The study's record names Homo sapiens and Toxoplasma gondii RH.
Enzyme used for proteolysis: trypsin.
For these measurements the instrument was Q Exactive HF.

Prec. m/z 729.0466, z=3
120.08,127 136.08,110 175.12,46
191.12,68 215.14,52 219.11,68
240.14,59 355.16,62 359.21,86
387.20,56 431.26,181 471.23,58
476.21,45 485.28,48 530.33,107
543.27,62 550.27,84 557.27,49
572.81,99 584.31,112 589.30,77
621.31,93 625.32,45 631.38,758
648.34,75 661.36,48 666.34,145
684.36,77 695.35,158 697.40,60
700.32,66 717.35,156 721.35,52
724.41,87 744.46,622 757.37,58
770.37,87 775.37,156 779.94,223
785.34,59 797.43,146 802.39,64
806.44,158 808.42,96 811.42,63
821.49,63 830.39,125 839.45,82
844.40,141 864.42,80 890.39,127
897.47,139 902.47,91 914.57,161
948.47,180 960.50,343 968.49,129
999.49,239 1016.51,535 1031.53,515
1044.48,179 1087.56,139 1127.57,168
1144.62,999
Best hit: AFYPAAFSTEADGLITVANVK
Certainty: fairly high
Could also be: none in contention
Elemental formula: C101H153N23O31; Share of listed intensity explained: 26%; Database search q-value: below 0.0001; From protein: subtilisin (BN1205_045170, V4YYL6); Position in protein: 416-436; Taxon: Toxoplasma gondii
Fragment ions: immonium F (120.08), immonium Y (136.08), a(2) (191.12), b(2) (219.11), PAA internal (240.14), PAAF internal (387.20), y(4) (431.26), y(5) (530.33), b(5) (550.27), b(6) (621.31), y(6) (631.38), y(7) (744.46), y(9) (914.57)